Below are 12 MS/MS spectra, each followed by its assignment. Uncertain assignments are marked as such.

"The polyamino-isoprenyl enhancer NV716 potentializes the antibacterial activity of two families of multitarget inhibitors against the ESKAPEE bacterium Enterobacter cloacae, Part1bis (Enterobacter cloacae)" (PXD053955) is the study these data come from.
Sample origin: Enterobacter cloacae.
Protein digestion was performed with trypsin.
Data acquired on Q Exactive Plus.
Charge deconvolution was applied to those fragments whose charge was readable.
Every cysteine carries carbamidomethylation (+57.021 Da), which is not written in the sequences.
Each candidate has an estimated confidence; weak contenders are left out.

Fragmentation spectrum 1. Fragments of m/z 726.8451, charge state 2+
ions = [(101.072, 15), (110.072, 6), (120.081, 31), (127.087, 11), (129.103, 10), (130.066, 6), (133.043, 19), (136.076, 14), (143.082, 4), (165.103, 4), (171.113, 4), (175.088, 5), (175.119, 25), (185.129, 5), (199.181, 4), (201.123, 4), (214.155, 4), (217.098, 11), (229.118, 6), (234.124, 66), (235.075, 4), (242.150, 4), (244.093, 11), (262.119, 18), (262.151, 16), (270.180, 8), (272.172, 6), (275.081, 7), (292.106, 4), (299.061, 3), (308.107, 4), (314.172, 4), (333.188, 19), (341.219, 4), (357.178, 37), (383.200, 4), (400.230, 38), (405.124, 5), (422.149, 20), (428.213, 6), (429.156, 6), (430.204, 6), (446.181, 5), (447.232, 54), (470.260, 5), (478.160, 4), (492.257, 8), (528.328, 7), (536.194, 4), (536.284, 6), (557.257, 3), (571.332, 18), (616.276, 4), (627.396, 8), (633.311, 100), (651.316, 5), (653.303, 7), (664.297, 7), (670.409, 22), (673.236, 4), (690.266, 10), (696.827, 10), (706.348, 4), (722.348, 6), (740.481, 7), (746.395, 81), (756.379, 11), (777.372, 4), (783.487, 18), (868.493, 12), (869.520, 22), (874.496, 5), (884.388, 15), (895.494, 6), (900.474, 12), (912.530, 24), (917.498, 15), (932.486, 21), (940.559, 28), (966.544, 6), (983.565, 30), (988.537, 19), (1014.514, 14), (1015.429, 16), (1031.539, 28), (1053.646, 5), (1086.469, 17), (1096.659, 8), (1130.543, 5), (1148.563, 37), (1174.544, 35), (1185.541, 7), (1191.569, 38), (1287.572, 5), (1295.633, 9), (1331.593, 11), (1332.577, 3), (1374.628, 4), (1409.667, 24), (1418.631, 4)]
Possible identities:
1. NFCNK(+43.01)LWNASR [0.90]
Modified residues: carbamylation on K5; Monoisotopic mass: 1451.6728 Da; Error: +1.9 ppm; Explained intensity: 45%
Peak identities: 633.31 (y5), 746.40 (y6), 234.12 (a2), 447.23 (y4), 1191.57 (y9), 1174.54 (y9-NH3), 120.08 (imm. F), 1031.54 (y8), 175.12 (y1), 422.15 (b3), 133.04 (imm. C(cam)), 333.19 (y3), 262.12 (b2), 262.15 (y2), 917.50 (y7), 1014.51 (y8-NH3), 900.47 (y7-NH3), 690.27 (b5-NH3), 275.08 (internal-CN), 430.20 (y4-NH3), 405.12 (b3-NH3), 446.18 (internal-CNK(+43.01)), 536.19 (b4), 308.11 (internal-FC)

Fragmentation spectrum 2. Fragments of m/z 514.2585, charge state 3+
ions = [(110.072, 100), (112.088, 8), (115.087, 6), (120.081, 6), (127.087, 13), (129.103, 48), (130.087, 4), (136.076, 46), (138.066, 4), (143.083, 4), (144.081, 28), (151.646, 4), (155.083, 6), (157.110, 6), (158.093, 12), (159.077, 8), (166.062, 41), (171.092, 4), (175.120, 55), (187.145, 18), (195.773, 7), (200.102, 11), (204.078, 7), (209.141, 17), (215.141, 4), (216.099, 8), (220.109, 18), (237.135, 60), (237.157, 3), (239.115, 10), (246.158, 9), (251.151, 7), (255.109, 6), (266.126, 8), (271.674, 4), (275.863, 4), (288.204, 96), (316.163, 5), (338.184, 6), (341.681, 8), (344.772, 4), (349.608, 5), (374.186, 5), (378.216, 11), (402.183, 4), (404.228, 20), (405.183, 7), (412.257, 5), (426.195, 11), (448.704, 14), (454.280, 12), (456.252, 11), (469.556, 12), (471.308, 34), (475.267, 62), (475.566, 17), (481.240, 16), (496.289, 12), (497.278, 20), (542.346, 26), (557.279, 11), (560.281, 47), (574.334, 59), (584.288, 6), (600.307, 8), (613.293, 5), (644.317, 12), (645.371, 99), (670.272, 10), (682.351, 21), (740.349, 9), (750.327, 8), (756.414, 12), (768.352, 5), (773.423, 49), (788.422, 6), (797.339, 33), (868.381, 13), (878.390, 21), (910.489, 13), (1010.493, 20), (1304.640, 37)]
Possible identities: none found

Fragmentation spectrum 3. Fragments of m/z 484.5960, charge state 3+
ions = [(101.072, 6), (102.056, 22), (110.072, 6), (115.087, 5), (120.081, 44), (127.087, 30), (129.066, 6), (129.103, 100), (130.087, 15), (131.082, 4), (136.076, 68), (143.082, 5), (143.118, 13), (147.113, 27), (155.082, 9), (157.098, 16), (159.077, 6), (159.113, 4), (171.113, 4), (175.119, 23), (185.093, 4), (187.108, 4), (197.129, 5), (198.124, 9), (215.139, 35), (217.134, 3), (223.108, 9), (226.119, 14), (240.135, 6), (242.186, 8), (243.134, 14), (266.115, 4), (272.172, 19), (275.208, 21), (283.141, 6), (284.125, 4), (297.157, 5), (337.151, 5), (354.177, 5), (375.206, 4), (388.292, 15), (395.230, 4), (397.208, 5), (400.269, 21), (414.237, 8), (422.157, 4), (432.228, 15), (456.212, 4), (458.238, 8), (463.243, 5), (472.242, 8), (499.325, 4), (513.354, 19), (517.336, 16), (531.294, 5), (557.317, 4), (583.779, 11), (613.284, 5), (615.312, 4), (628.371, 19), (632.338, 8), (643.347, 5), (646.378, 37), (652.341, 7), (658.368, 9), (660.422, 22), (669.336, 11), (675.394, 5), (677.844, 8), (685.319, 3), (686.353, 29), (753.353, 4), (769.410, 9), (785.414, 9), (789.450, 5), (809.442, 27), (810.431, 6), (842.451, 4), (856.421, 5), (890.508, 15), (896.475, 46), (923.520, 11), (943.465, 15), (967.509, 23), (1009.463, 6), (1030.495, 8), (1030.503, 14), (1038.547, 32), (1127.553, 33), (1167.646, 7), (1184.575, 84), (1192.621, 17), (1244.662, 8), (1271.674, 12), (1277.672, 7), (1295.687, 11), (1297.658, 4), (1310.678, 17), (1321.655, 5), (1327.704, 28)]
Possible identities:
1. (+43.01)-LEKAASYEEIKK [0.50]
2. LEK(+43.01)AASYEEIKK [0.35]
Peak identities for the first candidate: 129.10 (a1), 136.08 (imm. Y), 896.48 (y7), 646.38 (y5), 1038.55 (y9), 147.11 (y1), 809.44 (y6), 967.51 (y8), 102.06 (imm. E), 275.21 (y2), 628.37 (y5-H2O), 517.34 (y4), 157.10 (b1), 130.09 (y1-NH3), 388.29 (y3), 1295.69 (y11), 414.24 (b3), 1277.67 (y11-H2O), 397.21 (b3-NH3), 643.35 (b6), 422.16 (internal-YEE), 499.33 (y4-H2O)

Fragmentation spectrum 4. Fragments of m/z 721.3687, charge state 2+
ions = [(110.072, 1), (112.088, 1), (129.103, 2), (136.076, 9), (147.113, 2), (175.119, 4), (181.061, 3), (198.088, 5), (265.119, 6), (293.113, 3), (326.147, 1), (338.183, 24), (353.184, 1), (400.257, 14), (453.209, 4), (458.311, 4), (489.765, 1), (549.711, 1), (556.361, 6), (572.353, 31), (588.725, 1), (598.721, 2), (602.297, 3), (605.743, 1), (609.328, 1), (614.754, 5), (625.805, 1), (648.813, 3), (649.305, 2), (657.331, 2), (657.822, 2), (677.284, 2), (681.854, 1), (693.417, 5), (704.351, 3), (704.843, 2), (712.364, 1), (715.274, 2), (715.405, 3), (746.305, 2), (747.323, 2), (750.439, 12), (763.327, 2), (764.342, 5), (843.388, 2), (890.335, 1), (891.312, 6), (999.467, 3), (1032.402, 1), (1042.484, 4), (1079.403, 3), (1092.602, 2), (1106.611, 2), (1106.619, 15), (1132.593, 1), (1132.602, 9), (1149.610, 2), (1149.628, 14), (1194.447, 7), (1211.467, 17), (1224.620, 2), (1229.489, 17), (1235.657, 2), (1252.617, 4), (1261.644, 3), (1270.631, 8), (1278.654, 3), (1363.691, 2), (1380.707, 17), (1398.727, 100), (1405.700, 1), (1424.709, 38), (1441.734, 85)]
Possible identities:
1. YEGGNK(+43.01)GHRPGVK [0.75]
Peak identities: 1441.73 (precursor), 400.26 (y4), 1149.63 (y11), 750.44 (y7), 136.08 (imm. Y), 265.12 (a2), 556.36 (y5), 693.42 (y6), 1042.48 (b9), 293.11 (b2), 1261.64 (y12-NH3), 1092.60 (y10), 129.10 (y1-H2O), 147.11 (y1), 110.07 (imm. H), 112.09 (imm. R-NH3), 1132.59 (y11-NH3), 712.36 (precursor-H2O 2+)

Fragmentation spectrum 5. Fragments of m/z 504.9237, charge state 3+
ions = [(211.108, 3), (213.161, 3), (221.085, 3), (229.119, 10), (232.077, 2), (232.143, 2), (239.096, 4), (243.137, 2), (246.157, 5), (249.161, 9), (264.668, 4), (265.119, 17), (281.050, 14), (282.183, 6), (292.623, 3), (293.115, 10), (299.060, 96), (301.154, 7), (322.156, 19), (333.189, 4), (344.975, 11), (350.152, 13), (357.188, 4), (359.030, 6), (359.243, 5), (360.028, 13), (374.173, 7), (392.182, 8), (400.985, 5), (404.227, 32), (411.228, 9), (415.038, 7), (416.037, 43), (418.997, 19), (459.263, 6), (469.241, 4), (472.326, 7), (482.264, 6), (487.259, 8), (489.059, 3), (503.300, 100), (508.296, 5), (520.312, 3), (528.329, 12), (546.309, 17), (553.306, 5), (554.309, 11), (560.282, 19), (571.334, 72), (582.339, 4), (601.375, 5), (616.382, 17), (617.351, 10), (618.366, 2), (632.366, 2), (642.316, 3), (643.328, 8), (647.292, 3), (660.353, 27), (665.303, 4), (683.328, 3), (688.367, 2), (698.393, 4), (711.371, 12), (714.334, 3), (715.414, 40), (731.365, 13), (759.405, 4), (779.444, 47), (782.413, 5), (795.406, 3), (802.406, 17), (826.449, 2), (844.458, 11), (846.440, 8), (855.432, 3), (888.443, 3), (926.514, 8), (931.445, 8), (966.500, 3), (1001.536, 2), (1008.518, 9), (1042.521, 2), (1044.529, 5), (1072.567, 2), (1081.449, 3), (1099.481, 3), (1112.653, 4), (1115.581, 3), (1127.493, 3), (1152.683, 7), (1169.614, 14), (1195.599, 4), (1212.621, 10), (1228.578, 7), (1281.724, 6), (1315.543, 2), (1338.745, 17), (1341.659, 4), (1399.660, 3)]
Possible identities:
1. SNVPALEACPQK(+43.01)R [0.90]
Modified residues: carbamylation on K12; Monoisotopic mass: 1511.7515 Da; Error: -1.4 ppm; Explained intensity: 16%; From protein: Small ribosomal subunit protein uS12 (rpsL, A0A0M2G5R4)
Peak identities: 571.33 (y4), 802.41 (y6), 731.37 (y5), 711.37 (b7), 554.31 (y4-NH3), 1212.62 (y10), 931.45 (y7), 301.15 (b3), 1044.53 (y8), 782.41 (b8), 469.24 (b5), 1195.60 (y10-NH3), 714.33 (y5-NH3)

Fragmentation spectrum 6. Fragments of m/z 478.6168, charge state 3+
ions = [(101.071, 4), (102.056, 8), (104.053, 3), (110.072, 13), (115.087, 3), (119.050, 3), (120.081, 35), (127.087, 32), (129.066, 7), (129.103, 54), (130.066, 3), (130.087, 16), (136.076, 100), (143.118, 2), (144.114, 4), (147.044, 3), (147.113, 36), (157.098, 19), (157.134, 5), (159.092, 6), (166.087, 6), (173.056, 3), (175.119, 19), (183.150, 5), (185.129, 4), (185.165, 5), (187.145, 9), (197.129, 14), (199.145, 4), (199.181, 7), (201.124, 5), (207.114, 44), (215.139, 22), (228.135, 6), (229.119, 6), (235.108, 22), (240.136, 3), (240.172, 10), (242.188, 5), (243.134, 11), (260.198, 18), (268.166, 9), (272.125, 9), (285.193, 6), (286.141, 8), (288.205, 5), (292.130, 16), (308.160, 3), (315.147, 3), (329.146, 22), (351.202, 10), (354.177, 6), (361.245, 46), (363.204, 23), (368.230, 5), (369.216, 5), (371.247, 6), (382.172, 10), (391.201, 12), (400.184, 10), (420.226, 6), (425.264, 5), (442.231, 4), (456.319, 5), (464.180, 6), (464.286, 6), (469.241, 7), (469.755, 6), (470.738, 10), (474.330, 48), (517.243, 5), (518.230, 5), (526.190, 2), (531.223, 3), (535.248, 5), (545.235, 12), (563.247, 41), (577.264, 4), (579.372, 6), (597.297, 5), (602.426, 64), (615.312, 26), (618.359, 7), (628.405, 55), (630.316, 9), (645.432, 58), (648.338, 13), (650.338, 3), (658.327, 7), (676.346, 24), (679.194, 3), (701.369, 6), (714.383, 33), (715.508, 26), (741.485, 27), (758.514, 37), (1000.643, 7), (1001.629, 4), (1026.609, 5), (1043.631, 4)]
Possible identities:
1. YAGVGDIIK(+43.01)ITIK [0.90]
Modified residues: carbamylation on K9; Monoisotopic mass: 1432.8290 Da; Error: -0.3 ppm; Explained intensity: 59%; From protein: Large ribosomal subunit protein uL14 (rplN, A0A094XHP3)
Peak identities: 136.08 (imm. Y), 645.43 (y5), 628.41 (y5-NH3), 129.10 (y1-H2O), 474.33 (y4), 361.25 (y3), 207.11 (a2), 563.25 (b6), 758.51 (y6), 147.11 (y1), 741.49 (y6-NH3), 363.20 (a4), 215.14 (internal-IT), 329.15 (internal-GVGD), 235.11 (b2), 157.10 (internal-GV), 260.20 (y2), 130.09 (y1-NH3), 292.13 (b3), 197.13 (internal-IT-H2O), 545.24 (b6-H2O), 391.20 (b4), 187.15 (internal-IT-CO), 272.13 (internal-VGD), 286.14 (internal-GDI), 658.33 (b7-H2O), 129.07 (internal-AG), 285.19 (internal-IK(+43.01)), 371.25 (y6-NH3 2+), 228.14 (internal-AGV), 229.12 (internal-DI), 201.12 (internal-DI-CO), 456.32 (y4-H2O), 242.19 (y2-H2O), 101.07 (internal-AG-CO), 173.06 (internal-GD)

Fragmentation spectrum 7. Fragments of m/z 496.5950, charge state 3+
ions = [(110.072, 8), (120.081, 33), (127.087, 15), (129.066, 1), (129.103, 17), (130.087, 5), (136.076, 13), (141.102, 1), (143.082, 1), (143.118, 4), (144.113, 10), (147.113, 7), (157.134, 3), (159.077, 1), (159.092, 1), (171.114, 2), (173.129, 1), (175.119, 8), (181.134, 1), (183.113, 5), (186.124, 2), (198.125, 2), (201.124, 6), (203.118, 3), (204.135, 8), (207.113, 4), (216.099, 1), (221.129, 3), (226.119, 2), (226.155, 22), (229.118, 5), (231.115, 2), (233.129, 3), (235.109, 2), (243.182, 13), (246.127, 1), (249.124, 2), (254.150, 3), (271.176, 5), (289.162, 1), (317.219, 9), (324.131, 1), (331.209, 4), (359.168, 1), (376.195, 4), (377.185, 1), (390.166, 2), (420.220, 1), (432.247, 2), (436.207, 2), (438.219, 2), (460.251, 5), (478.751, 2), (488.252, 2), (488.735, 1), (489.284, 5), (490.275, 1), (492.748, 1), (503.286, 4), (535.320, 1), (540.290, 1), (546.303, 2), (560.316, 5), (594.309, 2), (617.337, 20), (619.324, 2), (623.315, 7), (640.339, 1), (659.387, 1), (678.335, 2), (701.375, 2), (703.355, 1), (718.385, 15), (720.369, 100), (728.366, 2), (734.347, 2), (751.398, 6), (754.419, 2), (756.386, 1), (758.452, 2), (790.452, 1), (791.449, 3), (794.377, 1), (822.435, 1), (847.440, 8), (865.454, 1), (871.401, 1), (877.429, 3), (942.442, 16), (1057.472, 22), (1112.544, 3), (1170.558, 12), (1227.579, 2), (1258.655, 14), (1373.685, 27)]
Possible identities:
1. LDAYRVEHADIGK as its M+1 isotope [0.99]
Modified residues: none; Monoisotopic mass: 1485.7576 Da; Explained intensity: 32%
Peak identities: 1373.69 (y12), 129.10 (y1-H2O), 718.39 (b6), 1258.66 (y11), 136.08 (imm. Y), 1170.56 (b10), 317.22 (y3), 204.14 (y2), 847.44 (b7), 110.07 (imm. H), 147.11 (y1), 623.32 (y6-NH3), 201.12 (a2), 130.09 (y1-NH3), 229.12 (b2), 376.20 (y7-H2O 2+), 503.29 (y5), 432.25 (y4), 701.38 (b6-NH3), 186.12 (y2-H2O), 678.34 (y12-H2O 2+), 619.32 (b5), 594.31 (y10 2+), 490.28 (internal-AYRV), 420.22 (y11 3+), 492.75 (b8 2+), 640.34 (y6), 324.13 (internal-HAD)

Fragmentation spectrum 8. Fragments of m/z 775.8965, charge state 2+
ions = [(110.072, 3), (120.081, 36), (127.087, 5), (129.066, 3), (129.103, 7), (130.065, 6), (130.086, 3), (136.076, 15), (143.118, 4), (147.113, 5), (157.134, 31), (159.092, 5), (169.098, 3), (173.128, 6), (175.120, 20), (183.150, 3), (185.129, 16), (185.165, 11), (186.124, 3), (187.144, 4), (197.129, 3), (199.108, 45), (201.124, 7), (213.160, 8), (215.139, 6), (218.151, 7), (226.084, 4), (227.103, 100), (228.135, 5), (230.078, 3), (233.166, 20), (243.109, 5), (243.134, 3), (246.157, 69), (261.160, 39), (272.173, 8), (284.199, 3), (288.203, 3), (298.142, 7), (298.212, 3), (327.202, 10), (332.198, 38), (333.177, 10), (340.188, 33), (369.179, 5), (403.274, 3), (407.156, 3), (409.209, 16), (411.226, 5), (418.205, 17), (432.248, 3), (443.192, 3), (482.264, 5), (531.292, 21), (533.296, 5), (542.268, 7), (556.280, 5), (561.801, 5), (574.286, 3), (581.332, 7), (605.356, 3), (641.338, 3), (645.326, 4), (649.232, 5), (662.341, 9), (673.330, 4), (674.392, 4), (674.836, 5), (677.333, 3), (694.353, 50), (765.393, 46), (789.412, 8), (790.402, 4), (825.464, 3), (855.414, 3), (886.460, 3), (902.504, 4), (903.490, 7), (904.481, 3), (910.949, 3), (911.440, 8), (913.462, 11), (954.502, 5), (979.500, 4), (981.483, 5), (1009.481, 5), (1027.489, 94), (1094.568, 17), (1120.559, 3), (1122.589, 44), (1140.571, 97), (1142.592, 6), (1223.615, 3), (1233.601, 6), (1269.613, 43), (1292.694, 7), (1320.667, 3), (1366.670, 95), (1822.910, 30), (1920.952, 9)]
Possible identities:
1. ALPELS(+27.99)FAYLGDAR [0.90]
Modified residues: formylation on S6; Monoisotopic mass: 1549.7777 Da; Error: +0.5 ppm; Explained intensity: 61%; From protein: Ornithine carbamoyltransferase (argF, A0A7H8UAH2)
Peak identities: 227.10 (internal-PE), 1140.57 (y10), 1366.67 (y12), 1027.49 (y9), 246.16 (y2), 694.35 (y6), 765.39 (y7), 199.11 (internal-PE-CO), 1269.61 (y11), 120.08 (imm. F), 340.19 (internal-LPE), 157.13 (a2), 531.29 (y5), 175.12 (y1), 418.21 (y4), 185.13 (b2), 136.08 (imm. Y), 215.14 (internal-EL-CO), 411.23 (b4), 1009.48 (y9-H2O), 674.84 (y12-H2O 2+), 243.13 (internal-EL), 677.33 (y6-NH3)

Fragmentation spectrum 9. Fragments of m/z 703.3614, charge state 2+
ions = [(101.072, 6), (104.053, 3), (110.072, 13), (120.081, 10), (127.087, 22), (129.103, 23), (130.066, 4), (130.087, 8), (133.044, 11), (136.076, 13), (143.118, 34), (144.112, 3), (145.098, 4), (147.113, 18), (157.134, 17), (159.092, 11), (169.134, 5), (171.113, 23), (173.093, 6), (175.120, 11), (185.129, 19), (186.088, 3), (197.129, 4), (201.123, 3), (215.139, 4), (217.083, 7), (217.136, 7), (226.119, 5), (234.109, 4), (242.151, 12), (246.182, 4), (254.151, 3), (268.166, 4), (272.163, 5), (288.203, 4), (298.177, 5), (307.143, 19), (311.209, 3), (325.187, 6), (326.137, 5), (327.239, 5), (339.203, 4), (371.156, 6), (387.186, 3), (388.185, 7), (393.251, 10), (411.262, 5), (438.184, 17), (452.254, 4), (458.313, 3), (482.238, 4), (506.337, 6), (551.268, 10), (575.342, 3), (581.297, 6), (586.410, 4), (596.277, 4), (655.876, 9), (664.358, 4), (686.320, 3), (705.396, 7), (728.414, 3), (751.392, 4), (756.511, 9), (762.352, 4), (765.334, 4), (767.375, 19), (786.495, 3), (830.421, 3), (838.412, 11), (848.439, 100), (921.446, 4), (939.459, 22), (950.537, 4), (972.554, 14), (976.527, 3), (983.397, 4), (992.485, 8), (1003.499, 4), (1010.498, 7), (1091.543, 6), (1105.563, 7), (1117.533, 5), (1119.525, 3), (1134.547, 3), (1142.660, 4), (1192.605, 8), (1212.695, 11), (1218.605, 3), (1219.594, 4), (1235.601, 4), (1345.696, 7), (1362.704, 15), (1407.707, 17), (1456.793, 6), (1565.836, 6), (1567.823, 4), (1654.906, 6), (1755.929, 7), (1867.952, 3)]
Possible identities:
1. AVTDK(+43.01)PSLLMCK [0.90]
Modified residues: carbamylation on K5; Monoisotopic mass: 1404.7105 Da; Error: -1.6 ppm; Explained intensity: 38%
Peak identities: 848.44 (y7), 143.12 (a2), 129.10 (y1-H2O), 171.11 (b2), 307.14 (y2), 147.11 (y1), 438.18 (y3), 133.04 (imm. C(cam)), 551.27 (y4), 130.09 (y1-NH3), 388.19 (internal-TDK(+43.01)), 411.26 (internal-PSLL), 272.16 (b3), 1117.53 (y9-NH3), 298.18 (internal-PSL), 664.36 (y5), 950.54 (b9-H2O), 751.39 (y6), 1235.60 (y10), 1134.55 (y9), 387.19 (b4), 254.15 (b3-H2O), 830.42 (y7-H2O), 104.05 (imm. M), 1218.61 (y10-NH3)

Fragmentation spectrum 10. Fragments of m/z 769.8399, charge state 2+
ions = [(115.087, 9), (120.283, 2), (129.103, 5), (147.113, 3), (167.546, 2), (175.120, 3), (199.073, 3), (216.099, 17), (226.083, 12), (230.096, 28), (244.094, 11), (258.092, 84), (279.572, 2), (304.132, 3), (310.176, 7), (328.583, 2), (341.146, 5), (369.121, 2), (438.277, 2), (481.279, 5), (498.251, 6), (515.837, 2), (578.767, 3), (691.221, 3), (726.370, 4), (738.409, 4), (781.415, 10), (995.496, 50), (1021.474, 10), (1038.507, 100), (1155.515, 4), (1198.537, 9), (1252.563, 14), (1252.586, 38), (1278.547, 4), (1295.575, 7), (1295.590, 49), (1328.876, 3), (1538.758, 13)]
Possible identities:
1. NEPCPCGSGVK(+43.01)YK [0.90]
Modified residues: carbamylation on K11; Monoisotopic mass: 1537.6653 Da; Error: -0.1 ppm; Explained intensity: 66%; From protein: SEC-C domain-containing protein (HWQ14_16325, A0A7H8UI14)
Peak identities: 1038.51 (y9), 258.09 (internal-PC), 1295.59 (y11), 230.10 (internal-PC-CO), 216.10 (a2), 226.08 (b2-H2O), 244.09 (b2), 781.42 (y7), 1021.47 (y9-NH3), 1198.54 (y10), 310.18 (y2), 129.10 (y1-H2O), 341.15 (b3), 481.28 (y3), 147.11 (y1)

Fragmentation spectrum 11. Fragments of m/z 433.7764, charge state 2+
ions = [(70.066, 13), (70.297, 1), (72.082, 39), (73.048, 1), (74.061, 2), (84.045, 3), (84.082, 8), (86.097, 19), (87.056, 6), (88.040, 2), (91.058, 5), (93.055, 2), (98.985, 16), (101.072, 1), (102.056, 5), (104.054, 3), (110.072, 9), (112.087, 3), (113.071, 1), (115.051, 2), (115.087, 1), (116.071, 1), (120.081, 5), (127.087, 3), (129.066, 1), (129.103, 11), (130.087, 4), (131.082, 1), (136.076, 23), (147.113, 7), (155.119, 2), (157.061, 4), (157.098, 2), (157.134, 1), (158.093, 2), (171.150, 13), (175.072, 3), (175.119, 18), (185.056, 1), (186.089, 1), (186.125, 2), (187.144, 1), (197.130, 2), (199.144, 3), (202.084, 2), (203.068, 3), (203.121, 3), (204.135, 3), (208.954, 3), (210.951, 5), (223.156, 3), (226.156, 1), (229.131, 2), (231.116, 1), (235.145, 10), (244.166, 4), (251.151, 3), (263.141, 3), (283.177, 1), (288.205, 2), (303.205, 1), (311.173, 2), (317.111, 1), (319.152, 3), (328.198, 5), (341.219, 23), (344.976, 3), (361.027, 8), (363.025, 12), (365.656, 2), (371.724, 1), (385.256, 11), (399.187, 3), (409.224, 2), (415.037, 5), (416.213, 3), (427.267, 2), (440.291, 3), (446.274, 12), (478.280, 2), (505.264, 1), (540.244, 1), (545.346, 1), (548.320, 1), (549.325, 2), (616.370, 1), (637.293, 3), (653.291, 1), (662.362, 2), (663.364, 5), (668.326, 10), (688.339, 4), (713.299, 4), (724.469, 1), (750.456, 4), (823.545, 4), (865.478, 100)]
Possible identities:
1. VGK(+43.01)VVPPK [0.70]
Peak identities: 72.08 (imm. V), 341.22 (y3), 70.07 (imm. P), 129.10 (a2), 84.08 (imm. K-NH3), 147.11 (y1), 328.20 (b3), 244.17 (y2), 750.46 (y7-NH3), 130.09 (y1-NH3), 440.29 (y4), 427.27 (b4), 311.17 (b3-NH3), 157.10 (b2), 226.16 (y2-H2O)

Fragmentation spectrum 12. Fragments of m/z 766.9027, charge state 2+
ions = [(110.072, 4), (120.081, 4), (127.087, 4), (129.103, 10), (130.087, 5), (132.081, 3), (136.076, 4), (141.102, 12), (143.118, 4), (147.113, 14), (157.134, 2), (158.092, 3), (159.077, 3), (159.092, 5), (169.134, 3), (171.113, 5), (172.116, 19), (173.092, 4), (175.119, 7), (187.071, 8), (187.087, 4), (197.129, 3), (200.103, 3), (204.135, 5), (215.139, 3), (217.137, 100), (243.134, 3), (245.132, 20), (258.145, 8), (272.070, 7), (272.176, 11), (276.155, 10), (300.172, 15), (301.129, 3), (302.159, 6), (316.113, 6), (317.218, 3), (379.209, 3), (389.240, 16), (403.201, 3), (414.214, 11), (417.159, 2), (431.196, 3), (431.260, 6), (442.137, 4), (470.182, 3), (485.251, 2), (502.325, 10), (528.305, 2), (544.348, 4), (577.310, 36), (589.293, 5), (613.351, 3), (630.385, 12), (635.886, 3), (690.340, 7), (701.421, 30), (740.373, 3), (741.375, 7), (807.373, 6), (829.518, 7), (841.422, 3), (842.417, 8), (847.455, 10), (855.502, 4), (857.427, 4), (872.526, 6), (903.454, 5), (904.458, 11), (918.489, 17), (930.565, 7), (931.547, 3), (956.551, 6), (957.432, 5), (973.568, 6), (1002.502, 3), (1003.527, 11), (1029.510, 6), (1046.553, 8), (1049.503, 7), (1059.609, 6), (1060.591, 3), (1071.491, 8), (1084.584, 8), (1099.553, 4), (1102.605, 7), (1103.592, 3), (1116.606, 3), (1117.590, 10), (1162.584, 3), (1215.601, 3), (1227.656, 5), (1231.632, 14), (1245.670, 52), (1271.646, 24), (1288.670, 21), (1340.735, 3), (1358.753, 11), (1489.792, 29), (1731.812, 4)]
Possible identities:
1. MIGEETK(+43.01)AQILEK [0.90]
Modified residues: carbamylation on K7; Monoisotopic mass: 1531.7916 Da; Error: -0.5 ppm; Explained intensity: 38%
Peak identities: 217.14 (a2), 701.42 (y6), 1271.65 (y11-NH3), 1288.67 (y11), 245.13 (b2), 389.24 (y3), 147.11 (y1), 630.39 (y5), 129.10 (y1-H2O), 276.16 (y2), 502.33 (y4), 258.15 (y2-H2O), 1102.61 (y9), 973.57 (y8), 316.11 (internal-GEE), 302.16 (b3), 956.55 (y8-NH3), 872.53 (y7), 130.09 (y1-NH3), 855.50 (y7-NH3), 403.20 (a4), 431.20 (b4), 613.35 (y5-NH3), 417.16 (internal-GEET)